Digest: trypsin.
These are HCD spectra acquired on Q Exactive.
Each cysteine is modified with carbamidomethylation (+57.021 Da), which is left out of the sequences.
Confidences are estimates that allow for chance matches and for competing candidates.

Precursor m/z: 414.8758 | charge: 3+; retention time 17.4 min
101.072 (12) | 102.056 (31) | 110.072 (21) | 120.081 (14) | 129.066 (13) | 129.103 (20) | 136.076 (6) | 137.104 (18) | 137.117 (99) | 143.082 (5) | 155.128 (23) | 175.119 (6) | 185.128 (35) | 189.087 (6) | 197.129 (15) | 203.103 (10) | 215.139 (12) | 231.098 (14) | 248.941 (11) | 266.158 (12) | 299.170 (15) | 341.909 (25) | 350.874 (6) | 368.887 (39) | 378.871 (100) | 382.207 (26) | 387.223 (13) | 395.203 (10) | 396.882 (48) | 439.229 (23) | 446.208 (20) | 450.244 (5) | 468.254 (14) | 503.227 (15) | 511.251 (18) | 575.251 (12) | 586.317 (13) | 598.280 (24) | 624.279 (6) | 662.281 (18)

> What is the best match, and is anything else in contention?
TK(+8)TEISEM(ox)NR(+10) (99%)

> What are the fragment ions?
185.13 = y1 | 299.17 = y2 | 446.21 = y3 | 575.25 = y4 | 662.28 = y5 | 503.23 = y8 2+ | 468.25 = b4 | 382.21 = y3-CH4SO | 511.25 = y4-CH4SO | 598.28 = y5-CH4SO | 450.24 = b4-H2O | 102.06 = immonium E